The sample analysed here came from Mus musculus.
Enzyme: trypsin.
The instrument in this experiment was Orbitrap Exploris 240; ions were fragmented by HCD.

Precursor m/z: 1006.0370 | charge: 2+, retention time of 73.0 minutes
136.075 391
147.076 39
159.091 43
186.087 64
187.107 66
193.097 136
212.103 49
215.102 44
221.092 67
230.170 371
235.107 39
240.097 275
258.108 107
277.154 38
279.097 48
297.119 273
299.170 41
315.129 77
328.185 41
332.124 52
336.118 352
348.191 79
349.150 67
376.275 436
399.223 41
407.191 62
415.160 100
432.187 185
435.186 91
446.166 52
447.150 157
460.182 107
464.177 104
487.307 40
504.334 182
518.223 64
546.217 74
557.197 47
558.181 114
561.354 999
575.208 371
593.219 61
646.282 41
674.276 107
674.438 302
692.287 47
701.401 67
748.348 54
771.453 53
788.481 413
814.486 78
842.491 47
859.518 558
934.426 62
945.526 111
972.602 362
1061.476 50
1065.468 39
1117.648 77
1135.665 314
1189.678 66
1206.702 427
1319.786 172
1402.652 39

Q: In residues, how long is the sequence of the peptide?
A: Residue count: 16.

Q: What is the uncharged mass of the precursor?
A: First m/z − 1.00728, then × 2: 2010.059 Da.

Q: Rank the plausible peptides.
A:
  EQGYDVIAYLANIGQK[TMT6plex]	99%

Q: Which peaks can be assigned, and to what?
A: y3 = 561.35; y6 = 859.52; y1 = 376.28; y9 = 1206.70; y5 = 788.48; imm Y = 136.08; cleaved tag = 230.17; b5-H2O = 575.21; y7 = 972.60; internal-GYD = 336.12; y8 = 1135.67; y4 = 674.44; b2-H2O = 240.10; b3-H2O = 297.12; y2 = 504.33; y10 = 1319.79; internal-GY-CO = 193.10; b2 = 258.11; b6-H2O = 674.28; b4-H2O = 460.18; internal-QGYD = 464.18; internal-GYDV = 435.19; internal-IAY = 348.19; b3 = 315.13; internal-QGY = 349.15; internal-GY = 221.09; y9-NH3 = 1189.68; internal-DV-CO = 187.11; internal-QG = 186.09; b5 = 593.22; y5-NH3 = 771.45; internal-YD = 279.10; y6-NH3 = 842.49; b6 = 692.29; internal-DV = 215.10; internal-DVIA = 399.22; internal-LAN = 299.17; internal-DVI = 328.19; y2-NH3 = 487.31; internal-AY = 235.11; internal-YL = 277.15

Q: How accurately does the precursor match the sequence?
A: The error is -1.5 ppm relative to the theoretical m/z of 1006.0385.